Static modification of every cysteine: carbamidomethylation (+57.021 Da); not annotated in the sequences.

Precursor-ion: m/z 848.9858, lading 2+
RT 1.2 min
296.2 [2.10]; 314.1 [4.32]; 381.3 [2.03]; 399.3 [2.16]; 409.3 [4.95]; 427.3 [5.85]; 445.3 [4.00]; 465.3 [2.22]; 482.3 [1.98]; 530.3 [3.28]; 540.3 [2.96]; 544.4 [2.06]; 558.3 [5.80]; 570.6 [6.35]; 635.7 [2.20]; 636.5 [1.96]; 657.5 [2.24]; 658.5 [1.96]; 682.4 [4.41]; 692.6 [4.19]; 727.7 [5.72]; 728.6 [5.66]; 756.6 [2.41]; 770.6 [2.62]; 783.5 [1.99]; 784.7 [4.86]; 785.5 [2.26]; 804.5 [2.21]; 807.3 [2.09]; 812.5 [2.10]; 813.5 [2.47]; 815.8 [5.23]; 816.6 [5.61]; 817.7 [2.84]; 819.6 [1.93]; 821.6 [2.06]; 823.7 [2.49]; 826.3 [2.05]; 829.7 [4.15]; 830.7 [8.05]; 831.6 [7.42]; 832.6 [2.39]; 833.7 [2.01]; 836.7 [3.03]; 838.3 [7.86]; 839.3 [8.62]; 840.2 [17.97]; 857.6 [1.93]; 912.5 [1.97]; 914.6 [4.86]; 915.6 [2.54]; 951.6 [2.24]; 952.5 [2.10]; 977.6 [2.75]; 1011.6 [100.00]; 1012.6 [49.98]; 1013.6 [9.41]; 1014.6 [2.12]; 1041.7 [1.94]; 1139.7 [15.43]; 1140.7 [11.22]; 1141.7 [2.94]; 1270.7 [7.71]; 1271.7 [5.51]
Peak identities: 544.4 (y5); 657.5 (y6); 770.6 (y7); 914.6 (y9); 1011.6 (y10); 1139.7 (y11); 1270.7 (y12); 314.1 (b3); 427.3 (b4); 558.3 (b5); 783.5 (b7); 296.2 (b3-H2O); 409.3 (b4-H2O); 540.3 (b5-H2O); 399.3 (a4); 530.3 (a5); 812.5 (a8); 840.2 (precursor-H2O++); 915.6 (y9 M+1); 1012.6 (y10 M+1); 1140.7 (y11 M+1); 1271.7 (y12 M+1)
Plausible peptides:
1. EIALMKPGSLLINAAR (prob. 99%)
Precursor mass error: -8.0 ppm
Matched intensity: 63%
Bond coverage: 8 of 15
Observed mass: 1695.957 Da

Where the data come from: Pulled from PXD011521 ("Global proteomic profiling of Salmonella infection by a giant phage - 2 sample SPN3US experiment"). The digesting enzyme was trypsin. Instrument for these spectra: LTQ Orbitrap Velos. The fragment scans are low resolution (about ±0.5 m/z).